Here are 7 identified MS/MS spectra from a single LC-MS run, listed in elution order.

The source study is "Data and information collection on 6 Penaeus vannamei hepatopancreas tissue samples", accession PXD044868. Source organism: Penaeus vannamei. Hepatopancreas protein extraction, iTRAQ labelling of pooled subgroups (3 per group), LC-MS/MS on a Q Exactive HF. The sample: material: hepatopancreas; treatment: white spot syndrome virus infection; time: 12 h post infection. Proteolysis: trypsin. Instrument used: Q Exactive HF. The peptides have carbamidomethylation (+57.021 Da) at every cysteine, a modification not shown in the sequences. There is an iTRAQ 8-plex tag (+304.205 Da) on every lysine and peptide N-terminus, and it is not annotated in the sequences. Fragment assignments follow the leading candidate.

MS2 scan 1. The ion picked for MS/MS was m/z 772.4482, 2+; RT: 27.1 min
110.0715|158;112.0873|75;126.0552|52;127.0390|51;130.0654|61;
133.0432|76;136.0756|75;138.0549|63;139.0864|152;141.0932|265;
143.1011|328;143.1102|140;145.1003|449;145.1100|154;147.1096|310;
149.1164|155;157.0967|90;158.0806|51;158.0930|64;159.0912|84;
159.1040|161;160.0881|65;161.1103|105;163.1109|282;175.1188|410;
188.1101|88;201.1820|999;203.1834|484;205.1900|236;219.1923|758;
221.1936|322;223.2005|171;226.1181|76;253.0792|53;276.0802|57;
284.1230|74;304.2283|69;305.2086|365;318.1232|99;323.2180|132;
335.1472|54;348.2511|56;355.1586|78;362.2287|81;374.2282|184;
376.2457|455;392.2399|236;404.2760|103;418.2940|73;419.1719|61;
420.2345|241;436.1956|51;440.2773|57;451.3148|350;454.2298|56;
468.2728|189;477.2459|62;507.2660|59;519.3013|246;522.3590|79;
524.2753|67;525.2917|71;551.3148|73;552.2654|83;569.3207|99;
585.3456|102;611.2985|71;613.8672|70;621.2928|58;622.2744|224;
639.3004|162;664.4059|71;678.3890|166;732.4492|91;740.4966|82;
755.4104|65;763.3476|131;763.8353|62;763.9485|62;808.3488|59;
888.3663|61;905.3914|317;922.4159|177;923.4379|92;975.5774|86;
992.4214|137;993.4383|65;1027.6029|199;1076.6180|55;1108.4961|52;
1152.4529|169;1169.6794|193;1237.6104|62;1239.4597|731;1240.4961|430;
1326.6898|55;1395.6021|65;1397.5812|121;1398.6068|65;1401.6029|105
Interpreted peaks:
451.3148: y1 +K
975.5774: y6
1076.6180: y7 +T
468.2728: b1 +Y
569.3207: b2 +T
732.4492: y4-H2O
551.3148: b2-H2O
440.2773: a1
136.0756: Y immonium
305.2086: whole tag
Ranking: {"YTPQEVAK": "high"}
Theoretical neutral mass: 1542.8867 Da | Intensity explained: 9% | Cleavages seen: 3 of 7 | Observed mass: 1542.882 Da

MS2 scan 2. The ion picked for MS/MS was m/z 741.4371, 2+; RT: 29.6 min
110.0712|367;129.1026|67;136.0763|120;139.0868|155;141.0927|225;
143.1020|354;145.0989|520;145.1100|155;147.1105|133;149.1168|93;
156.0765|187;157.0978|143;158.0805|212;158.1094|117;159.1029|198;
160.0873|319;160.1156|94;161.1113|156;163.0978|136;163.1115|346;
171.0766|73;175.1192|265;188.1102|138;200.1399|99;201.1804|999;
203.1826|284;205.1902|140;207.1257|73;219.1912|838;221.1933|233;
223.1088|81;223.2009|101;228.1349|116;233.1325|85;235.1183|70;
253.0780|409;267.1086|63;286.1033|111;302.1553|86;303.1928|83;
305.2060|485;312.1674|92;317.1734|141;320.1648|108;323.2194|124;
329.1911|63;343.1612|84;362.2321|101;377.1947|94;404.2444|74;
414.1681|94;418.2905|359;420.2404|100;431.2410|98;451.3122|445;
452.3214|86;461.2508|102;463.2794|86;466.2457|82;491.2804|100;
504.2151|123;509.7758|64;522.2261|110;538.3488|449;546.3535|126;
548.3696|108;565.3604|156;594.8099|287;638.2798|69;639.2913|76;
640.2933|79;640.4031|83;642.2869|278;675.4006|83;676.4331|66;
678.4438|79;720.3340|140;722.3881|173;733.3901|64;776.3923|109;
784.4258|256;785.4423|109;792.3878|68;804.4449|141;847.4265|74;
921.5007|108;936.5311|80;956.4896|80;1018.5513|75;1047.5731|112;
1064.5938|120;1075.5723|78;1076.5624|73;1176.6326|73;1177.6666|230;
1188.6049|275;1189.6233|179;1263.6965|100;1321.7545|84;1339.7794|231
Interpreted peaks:
451.3122: y1 +K
565.3604: y2 +N
678.4438: y3 +I
404.2444: y4(2+) +E
936.5311: y5 +E
1064.5938: y6 +Q
418.2905: b1 +L
546.3535: b2 +Q
675.4006: b3 +E
804.4449: b4 +E
1047.5731: y6-NH3
Ranking: {"LQEEINK": "high"}
Theoretical neutral mass: 1480.8711 Da | Intensity explained: 11% | Cleavages seen: 6 of 6 | Organism: Penaeus vannamei | Observed mass: 1480.860 Da

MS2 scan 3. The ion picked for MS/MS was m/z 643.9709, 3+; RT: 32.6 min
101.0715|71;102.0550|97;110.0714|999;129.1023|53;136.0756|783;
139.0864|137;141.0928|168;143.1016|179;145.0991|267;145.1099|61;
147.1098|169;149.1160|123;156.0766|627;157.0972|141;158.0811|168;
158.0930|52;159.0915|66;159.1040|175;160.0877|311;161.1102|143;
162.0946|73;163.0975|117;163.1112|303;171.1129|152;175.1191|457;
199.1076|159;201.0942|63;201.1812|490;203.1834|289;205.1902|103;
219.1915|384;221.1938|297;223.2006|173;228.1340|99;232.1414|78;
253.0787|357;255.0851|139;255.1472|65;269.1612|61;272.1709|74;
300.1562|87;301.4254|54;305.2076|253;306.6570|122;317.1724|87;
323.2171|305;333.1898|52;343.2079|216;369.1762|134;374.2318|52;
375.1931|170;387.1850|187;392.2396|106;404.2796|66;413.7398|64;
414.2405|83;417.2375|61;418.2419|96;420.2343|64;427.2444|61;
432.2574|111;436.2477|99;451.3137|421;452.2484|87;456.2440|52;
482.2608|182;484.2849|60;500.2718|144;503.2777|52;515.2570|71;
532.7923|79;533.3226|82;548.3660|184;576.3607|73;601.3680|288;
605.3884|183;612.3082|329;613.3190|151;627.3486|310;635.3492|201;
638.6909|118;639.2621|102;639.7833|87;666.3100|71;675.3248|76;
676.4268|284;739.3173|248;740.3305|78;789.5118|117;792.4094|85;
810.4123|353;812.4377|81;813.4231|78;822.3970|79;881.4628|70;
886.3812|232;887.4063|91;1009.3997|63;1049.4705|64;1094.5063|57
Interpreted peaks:
175.1191: y1 +R
272.1709: y2 +P
343.2079: y3 +A
515.2570: y5 +GD
612.3082: y6 +P
306.6570: y6(2+)
810.4123: y8 +PT
881.4628: y9 +A
452.2484: b1 +M(ox)
739.3173: b4 +DGD
886.3812: b5 +F
1049.4705: b6 +Y
158.0930: y1-NH3
255.1472: y2-NH3
792.4094: y8-H2O
503.2777: b2-CH4SO
675.3248: b4-CH4SO
822.3970: b5-CH4SO
136.0756: Y immonium
Ranking: {"M(ox)DGDFYAPTPGDAPR": "very high"}
Theoretical neutral mass: 1928.8881 Da | Intensity explained: 21% | Cleavages seen: 10 of 14 | Observed mass: 1928.891 Da

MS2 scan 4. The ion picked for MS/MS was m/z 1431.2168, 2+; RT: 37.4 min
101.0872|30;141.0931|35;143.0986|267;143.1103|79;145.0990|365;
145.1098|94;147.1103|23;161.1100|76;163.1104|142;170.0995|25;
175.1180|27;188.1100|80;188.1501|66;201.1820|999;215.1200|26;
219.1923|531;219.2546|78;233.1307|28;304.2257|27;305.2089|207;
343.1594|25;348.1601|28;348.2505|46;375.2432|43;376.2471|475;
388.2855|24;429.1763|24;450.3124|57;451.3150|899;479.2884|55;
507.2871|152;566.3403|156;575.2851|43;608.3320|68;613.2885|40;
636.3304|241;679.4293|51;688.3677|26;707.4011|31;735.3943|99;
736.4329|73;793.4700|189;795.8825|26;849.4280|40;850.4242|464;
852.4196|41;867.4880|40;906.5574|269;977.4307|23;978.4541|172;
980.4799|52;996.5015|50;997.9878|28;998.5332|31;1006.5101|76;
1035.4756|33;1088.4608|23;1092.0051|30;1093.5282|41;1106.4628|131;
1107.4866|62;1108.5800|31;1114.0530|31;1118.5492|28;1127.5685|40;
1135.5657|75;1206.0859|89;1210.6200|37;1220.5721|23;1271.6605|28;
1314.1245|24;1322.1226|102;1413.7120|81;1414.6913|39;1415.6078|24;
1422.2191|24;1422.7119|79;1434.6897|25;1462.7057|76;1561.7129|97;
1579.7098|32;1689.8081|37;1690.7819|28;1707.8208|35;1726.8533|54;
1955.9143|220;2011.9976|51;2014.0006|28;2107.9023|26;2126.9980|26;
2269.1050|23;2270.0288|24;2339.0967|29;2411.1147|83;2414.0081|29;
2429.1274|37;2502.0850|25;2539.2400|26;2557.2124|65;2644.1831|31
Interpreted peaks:
451.3150: y1 +K
566.3403: y2 +D
679.4293: y3 +L
736.4329: y4 +G
793.4700: y5 +G
906.5574: y6 +I
1271.6605: y9 +YSD
1726.8533: y13
2011.9976: y15 +ER
1006.5101: y15(2+)
2126.9980: y16 +D
376.2471: b1 +A
507.2871: b2 +M
636.3304: b3 +E
735.3943: b4 +V
850.4242: b5 +D
1135.5657: b7 +ER
1462.7057: b10 +PTE
795.8825: b11(2+) +Q
1955.9143: b14 +YSD
978.4541: b14(2+)
1092.0051: b17(2+) +IGG
2411.1147: b19 +LD
1206.0859: b19(2+)
997.9878: y15-NH3(2+)
1118.5492: b7-NH3
348.2505: a1
479.2884: a2
608.3320: a3
707.4011: a4
1422.2191: prec-H2O(2+)
1422.7119: prec-NH3(2+)
343.1594: internal DIGG
305.2089: whole tag
Ranking: {"AMEVDERPTEQYSDIGGLDK": "very high"}
Theoretical neutral mass: 2860.4374 Da | Intensity explained: 49% | Cleavages seen: 14 of 19 | Observed mass: 2860.419 Da

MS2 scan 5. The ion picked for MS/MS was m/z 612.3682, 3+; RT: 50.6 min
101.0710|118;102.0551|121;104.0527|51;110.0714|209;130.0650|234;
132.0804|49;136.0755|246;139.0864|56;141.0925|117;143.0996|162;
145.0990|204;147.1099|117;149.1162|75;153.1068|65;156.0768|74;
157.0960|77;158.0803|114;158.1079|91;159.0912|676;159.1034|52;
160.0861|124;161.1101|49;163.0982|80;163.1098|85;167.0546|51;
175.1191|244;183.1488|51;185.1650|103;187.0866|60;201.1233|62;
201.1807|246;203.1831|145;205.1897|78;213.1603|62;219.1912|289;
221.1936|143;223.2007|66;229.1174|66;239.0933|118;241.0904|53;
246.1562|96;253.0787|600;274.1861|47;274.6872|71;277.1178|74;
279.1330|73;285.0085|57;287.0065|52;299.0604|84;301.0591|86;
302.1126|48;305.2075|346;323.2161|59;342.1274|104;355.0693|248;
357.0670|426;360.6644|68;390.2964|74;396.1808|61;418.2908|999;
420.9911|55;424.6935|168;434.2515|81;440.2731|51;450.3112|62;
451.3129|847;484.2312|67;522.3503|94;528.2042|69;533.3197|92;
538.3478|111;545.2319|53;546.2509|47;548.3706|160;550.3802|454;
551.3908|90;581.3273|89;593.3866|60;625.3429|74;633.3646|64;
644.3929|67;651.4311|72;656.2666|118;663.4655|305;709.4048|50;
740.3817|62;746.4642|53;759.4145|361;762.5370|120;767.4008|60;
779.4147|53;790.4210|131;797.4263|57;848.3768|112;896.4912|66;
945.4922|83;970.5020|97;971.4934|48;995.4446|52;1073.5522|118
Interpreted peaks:
451.3129: y1 +K
550.3802: y2 +V
663.4655: y3 +L
762.5370: y4 +V
709.4048: y9(2+)
418.2908: b1 +L
644.3929: b3 +PE
759.4145: b4 +D
945.4922: b5 +W
1073.5522: b6 +Q
390.2964: a1
342.1274: internal PED
528.2042: internal PEDW
656.2666: internal PEDWQ
101.0710: Q immonium
102.0551: E immonium
159.0912: W immonium
Ranking: {"LPEDWQVLVK": "very high"}
Theoretical neutral mass: 1834.0814 Da | Intensity explained: 34% | Cleavages seen: 8 of 9 | Organism: Penaeus vannamei | Observed mass: 1834.083 Da

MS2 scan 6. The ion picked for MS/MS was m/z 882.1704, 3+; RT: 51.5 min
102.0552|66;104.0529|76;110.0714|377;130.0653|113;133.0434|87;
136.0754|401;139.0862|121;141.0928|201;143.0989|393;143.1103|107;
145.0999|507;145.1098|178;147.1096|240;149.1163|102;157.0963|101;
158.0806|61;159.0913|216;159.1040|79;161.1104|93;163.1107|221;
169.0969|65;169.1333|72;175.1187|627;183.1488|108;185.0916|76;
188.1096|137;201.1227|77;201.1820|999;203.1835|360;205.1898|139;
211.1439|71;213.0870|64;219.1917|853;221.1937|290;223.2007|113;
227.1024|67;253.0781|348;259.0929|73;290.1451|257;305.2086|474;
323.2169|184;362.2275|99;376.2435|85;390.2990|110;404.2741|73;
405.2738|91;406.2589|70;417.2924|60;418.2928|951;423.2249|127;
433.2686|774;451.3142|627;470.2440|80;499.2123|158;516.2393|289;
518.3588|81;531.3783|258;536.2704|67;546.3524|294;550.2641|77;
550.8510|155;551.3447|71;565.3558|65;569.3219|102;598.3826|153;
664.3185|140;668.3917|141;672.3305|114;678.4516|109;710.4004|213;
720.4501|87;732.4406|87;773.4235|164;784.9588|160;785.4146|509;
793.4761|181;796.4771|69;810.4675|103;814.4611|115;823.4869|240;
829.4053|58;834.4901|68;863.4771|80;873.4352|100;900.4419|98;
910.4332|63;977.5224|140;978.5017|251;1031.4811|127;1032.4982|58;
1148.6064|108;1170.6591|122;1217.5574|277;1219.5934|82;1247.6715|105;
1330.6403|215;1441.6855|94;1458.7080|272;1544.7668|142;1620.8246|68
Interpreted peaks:
451.3142: y1 +K
598.3826: y2 +F
814.4611: y4 +SE
977.5224: y5 +Y
406.2589: b1 +T
569.3219: b2 +Y
668.3917: b3 +V
550.8510: b4(2+) +K
784.9588: b8(2+)
834.4901: b9(2+) +V
710.4004: y3-NH3
102.0552: E immonium
136.0754: Y immonium
Ranking: {"TYVKPIEEVYSEFK": "high"}
Theoretical neutral mass: 2643.4928 Da | Intensity explained: 13% | Cleavages seen: 9 of 13 | Organism: Penaeus vannamei | Observed mass: 2643.489 Da
Probably co-isolated: QIWMDLGVPEDR [z=2] - y1 175.1187, y2 290.1451, y4 516.2393, b2 546.3524, y6 672.3305, y7 785.4146, b4 863.4771, y8 900.4419, b5 978.5017, y9 1031.4811, b7 1148.6064, y10 1217.5574, b8 1247.6715, y11 1330.6403

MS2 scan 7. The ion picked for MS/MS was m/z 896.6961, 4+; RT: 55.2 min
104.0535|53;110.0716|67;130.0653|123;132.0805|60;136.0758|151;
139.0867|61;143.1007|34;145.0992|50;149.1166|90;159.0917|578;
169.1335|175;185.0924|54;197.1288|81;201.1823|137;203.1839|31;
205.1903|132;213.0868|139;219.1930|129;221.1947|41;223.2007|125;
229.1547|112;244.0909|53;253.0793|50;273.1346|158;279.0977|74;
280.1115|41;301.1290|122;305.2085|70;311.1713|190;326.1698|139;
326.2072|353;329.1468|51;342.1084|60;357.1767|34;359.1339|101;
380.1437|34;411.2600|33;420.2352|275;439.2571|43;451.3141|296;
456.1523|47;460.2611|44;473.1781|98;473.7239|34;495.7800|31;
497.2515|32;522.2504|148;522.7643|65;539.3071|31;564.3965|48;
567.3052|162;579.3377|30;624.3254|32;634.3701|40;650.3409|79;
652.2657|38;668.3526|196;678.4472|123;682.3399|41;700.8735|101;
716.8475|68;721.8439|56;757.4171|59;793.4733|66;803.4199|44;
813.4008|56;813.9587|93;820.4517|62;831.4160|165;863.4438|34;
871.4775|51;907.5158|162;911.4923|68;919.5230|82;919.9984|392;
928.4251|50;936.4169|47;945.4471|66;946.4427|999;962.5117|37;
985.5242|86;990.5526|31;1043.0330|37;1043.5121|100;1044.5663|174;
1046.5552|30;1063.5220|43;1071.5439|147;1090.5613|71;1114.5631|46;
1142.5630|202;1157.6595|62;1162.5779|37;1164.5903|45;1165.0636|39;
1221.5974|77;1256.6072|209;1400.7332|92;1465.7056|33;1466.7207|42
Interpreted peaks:
451.3141: y1 +K
564.3965: y2 +I
678.4472: y3 +N
793.4733: y4 +D
907.5158: y5 +N
1044.5663: y6 +H
1157.6595: y7 +L
579.3377: y7(2+)
1400.7332: y9 +NE
700.8735: y9(2+)
757.4171: y10(2+) +I
813.9587: y11(2+) +L
871.4775: y12(2+) +D
919.9984: y13(2+) +P
985.5242: y14(2+) +M
1043.0330: y15(2+) +D
1071.5439: y16(2+) +G
1164.5903: y17(2+) +W
1221.5974: y18(2+) +N
420.2352: b1 +D
567.3052: b2 +F
668.3526: b3 +T
831.4160: b4 +Y
946.4427: b5 +D
1043.5121: b6 +P
1142.5630: b7 +V
1256.6072: b8 +N
911.4923: y13-NH3(2+)
650.3409: b3-H2O
813.4008: b4-H2O
928.4251: b5-H2O
539.3071: a2
803.4199: a4
169.1335: internal PV-CO
185.0924: internal DP-CO
197.1288: internal PV
213.0868: internal DP
244.0909: internal NE
273.1346: internal NW-CO
279.0977: internal YD
301.1290: internal NW
311.1713: internal PVN
326.1698: internal PDL
357.1767: internal INE
359.1339: internal WGD
380.1437: internal TYD
439.2571: internal PDLI
473.1781: internal NWGD
497.2515: internal PVNW
682.3399: internal PDLINE
104.0535: M immonium
110.0716: H immonium
136.0758: Y immonium
159.0917: W immonium
Ranking: {"DFTYDPVNWGDMPDLINELHNDNIK": "very high"}
Theoretical neutral mass: 3582.7551 Da | Intensity explained: 70% | Cleavages seen: 23 of 24 | Organism: Penaeus vannamei | Observed mass: 3582.755 Da